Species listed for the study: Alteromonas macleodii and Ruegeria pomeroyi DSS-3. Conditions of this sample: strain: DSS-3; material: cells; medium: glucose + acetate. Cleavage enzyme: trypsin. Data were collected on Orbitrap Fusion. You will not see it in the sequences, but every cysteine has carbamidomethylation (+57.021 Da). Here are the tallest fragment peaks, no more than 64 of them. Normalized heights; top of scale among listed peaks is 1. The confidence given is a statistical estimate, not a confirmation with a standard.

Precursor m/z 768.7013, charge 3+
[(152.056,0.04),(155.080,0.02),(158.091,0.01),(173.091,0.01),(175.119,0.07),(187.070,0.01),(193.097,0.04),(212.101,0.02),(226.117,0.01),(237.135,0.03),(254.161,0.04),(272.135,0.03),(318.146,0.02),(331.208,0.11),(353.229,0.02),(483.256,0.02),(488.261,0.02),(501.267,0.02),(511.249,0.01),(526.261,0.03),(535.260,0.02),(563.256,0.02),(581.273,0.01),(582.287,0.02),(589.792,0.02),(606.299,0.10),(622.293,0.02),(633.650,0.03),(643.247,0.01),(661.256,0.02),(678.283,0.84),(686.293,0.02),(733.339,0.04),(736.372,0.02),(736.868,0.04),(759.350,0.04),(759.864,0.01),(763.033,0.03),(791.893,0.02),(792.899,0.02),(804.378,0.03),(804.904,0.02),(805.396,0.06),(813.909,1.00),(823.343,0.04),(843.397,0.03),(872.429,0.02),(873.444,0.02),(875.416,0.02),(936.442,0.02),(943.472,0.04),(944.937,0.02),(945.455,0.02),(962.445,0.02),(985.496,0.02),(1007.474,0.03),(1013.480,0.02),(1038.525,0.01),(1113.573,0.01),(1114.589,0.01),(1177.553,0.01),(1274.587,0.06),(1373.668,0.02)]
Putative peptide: GYGERDPRVPNTSAANMAQNR (very high)
Modified residues: none | Monoisotopic mass: 2303.0825 Da | Backbone bonds with an ion: 11 of 20 | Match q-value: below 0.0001 | Source protein: OmpA family protein (SPOA0004, Q5LLK5)
Assigned peaks: y1 = 175.119, y4 = 488.261, y6 = 733.339, y7 = 804.378, y8 = 875.416, y9 = 962.445, y12 = 1274.587, y13 = 1373.668, y15²⁺ = 813.909, b5 = 563.256, b6 = 678.283, b16²⁺ = 843.397, y1-NH3 = 158.091, y2-NH3 = 272.135, y15-H2O²⁺ = 804.904, y15-NH3²⁺ = 805.396, b6-NH3 = 661.256, b9-NH3 = 1013.480, a2 = 193.097, a5 = 535.260, parent-NH3³⁺ = 763.033, GE internal = 187.070, PN internal = 212.101, PR internal = 254.161, PRV internal = 353.229